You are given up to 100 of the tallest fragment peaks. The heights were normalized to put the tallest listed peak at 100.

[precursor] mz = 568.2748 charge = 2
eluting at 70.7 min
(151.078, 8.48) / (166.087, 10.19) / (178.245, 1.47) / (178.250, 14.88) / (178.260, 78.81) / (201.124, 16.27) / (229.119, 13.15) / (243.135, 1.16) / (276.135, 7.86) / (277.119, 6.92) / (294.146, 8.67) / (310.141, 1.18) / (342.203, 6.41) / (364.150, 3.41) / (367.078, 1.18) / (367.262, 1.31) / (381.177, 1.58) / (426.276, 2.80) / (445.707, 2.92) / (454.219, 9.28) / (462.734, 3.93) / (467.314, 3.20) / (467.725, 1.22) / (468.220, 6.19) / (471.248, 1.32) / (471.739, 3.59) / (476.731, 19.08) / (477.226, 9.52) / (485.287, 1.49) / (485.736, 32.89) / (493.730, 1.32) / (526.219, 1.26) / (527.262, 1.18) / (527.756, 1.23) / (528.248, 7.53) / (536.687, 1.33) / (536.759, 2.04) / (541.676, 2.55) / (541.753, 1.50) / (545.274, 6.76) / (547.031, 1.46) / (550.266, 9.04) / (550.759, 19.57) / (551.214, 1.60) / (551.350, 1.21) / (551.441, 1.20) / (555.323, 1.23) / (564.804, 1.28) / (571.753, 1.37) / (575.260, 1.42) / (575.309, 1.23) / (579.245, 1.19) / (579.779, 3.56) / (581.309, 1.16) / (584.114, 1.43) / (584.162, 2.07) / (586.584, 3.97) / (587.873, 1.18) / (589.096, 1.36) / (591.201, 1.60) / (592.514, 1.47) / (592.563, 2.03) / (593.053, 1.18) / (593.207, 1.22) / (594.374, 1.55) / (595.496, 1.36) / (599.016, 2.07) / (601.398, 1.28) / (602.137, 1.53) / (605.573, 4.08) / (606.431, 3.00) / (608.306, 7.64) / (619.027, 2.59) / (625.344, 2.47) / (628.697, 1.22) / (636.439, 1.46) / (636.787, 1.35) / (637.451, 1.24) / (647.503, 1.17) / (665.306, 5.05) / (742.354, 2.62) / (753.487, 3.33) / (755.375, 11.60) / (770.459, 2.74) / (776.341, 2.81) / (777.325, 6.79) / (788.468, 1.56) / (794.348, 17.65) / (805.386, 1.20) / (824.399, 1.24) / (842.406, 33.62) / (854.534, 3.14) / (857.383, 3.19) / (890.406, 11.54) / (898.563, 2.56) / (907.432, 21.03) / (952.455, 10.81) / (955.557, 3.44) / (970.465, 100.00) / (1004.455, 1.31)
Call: DLIEHFSQF
Match probability: 99%
Monoisotopic mass: 1134.5346 Da | Precursor error: +0.4 ppm | Share of listed intensity explained: 60% | Bond coverage: 7 of 8 | Neutral mass: 1134.535 Da | Residues the ladder does not order: D1-L2
Identified fragments:
mz,ion
970.465,b8
842.406,b7
485.736,b8(2+)
907.432,y7
476.731,b8-H2O(2+)
794.348,y6
201.124,a2
229.119,b2
755.375,b6
890.406,y7-NH3
952.455,b8-H2O
166.087,y1
477.226,b8-NH3(2+)
454.219,y7(2+)
294.146,y2
276.135,y2-H2O
608.306,b5
528.248,y4
277.119,y2-NH3
777.325,y6-NH3
342.203,b3
665.306,y5
364.150,y3-NH3
445.707,y7-NH3(2+)
776.341,y6-H2O
381.177,y3
471.248,b4
824.399,b7-H2O
527.262,IEHF internal
243.135,IE internal

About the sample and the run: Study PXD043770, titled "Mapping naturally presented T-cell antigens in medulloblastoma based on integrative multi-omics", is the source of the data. Species of origin: Homo sapiens. The analysis was done without digesting the sample with a protease. MS2 spectra: CID, acquired on Orbitrap Fusion Lumos.